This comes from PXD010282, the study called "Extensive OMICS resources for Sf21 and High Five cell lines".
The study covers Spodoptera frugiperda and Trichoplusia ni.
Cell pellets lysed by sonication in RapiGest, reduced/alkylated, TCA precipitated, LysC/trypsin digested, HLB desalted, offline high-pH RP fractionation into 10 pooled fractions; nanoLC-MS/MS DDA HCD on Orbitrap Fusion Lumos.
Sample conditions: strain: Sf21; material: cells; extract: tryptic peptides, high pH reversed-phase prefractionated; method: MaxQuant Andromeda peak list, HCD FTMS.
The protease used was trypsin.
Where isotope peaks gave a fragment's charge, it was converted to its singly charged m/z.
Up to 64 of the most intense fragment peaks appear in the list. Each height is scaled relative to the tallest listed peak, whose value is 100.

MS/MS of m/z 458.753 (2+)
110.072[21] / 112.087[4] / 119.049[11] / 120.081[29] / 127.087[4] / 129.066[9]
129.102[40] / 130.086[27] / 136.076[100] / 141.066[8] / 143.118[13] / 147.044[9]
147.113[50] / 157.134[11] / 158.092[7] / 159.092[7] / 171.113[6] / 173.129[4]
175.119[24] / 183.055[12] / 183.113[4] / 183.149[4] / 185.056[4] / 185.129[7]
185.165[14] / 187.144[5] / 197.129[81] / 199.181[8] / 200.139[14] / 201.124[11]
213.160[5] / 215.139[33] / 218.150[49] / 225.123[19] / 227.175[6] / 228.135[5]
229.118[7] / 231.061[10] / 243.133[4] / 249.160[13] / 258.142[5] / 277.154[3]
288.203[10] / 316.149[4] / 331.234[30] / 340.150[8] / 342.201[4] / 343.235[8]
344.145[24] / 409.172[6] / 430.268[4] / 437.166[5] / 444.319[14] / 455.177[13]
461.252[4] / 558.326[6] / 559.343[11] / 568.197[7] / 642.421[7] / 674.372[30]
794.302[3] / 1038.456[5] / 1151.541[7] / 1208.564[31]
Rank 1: ELDDILAK (prob. 99%)
Intensity explained: 40%
Backbone bonds with an ion: 6 of 7
Precursor neutral mass: 915.491 Da
Order not fixed by the main ion series: E1-L2
Peak labels: 147.113 y1 +K, 218.150 y2 +A, 331.234 y3 +L, 444.319 y4 +I, 559.343 y5 +D, 674.372 y6 +D, 243.133 b2 +EL, 129.102 y1-H2O, 130.086 y1-NH3, 200.139 y2-H2O, 201.124 y2-NH3, 225.123 b2-H2O, 340.150 b3-H2O, 455.177 b4-H2O, 215.139 a2, 342.201 internal DIL, 344.145 internal LDD